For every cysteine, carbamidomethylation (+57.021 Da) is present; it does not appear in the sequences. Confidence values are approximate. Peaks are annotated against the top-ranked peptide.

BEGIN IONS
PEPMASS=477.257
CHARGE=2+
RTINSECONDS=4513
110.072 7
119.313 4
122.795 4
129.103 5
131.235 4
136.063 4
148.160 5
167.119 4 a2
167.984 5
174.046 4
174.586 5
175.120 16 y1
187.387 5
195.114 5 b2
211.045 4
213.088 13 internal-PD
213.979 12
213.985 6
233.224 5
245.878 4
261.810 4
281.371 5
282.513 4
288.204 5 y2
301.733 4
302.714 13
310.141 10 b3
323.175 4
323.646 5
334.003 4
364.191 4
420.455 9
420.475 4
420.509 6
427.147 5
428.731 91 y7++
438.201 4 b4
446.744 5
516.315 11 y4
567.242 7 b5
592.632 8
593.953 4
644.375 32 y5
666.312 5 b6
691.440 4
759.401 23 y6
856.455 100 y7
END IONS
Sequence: PPDQEVIR - 0.99
Matched intensity: 65%
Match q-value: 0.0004
Source protein: Isoform Beta-II of Protein kinase C beta type (PRKCB, P05771-2)
Location: 642-649
Residues the ladder does not order: none

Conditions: Sampled organism(s): Homo sapiens. Sample conditions: material: brain tissue, perirhinal cortex; clinical group: Alzheimer's disease (Braak stage III-IV); extract: Fe(III)-IMAC phosphopeptide enrichment. Proteins were proteolysed with trypsin. For these measurements the instrument was Q Exactive HF and fragmentation was done by HCD.